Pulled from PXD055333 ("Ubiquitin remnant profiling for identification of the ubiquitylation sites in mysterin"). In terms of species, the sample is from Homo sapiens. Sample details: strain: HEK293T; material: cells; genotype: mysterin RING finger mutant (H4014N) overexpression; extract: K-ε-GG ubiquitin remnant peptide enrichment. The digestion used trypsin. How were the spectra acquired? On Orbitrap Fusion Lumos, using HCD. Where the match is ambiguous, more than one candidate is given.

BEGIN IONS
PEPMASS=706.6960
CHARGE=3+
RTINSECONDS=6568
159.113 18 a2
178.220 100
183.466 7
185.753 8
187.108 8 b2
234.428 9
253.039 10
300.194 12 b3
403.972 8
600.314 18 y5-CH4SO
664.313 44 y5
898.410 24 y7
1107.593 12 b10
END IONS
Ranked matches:
#1 SVLFQIFSQGISFPSWM[Oxidation]K (probable, 90%)
PTMs: oxidation on M17
Chemical formula: C101H148N22O26S
Explained intensity: 49%
Bond coverage: 5 of 17
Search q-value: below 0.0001
Observed mass: 2117.066 Da